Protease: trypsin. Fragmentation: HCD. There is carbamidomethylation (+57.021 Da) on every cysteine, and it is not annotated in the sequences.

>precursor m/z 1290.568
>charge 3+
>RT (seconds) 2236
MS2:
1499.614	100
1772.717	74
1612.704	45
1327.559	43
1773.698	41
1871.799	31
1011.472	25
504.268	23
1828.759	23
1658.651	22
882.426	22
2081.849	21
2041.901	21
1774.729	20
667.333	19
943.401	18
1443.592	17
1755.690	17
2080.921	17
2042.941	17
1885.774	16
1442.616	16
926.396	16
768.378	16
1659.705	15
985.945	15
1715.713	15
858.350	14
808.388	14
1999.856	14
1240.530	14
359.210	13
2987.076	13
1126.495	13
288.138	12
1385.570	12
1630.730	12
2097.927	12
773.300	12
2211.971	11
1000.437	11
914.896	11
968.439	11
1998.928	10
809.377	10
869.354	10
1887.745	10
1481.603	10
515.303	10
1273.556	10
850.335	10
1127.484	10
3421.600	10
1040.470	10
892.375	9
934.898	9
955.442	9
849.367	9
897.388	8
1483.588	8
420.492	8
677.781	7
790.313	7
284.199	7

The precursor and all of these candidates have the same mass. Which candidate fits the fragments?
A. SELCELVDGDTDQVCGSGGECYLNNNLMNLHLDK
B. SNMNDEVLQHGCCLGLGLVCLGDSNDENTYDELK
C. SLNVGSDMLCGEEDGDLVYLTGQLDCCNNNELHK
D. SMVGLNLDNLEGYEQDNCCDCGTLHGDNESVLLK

B = SNMNDEVLQHGCCLGLGLVCLGDSNDENTYDELK. The number of matched b and y ions is 0 for A, 26 for B, 0 for C and 0 for D.

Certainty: secure, 99%
Fragment annotation:
- LGL internal, 284.199
- y4, 504.268
- y5, 667.333
- y6, 768.378
- b13++, 773.300
- b7, 790.313
- b15++, 858.350
- y7, 882.426
- b16++, 914.896
- b17-NH3++, 934.898
- b17++, 943.401
- y8, 1011.472
- b19-H2O++, 1040.470
- y9, 1126.495
- y10, 1240.530
- y11, 1327.559
- b12, 1385.570
- y12, 1442.616
- y13-H2O, 1481.603
- y13, 1499.614
- y14, 1612.704
- b14, 1658.651
- b15, 1715.713
- y15-NH3, 1755.690
- y15, 1772.717
- b16, 1828.759
- y16, 1871.799
- b17, 1885.774
- y18, 2041.901
- b19-NH3, 2080.921
- b19, 2097.927
- y20, 2211.971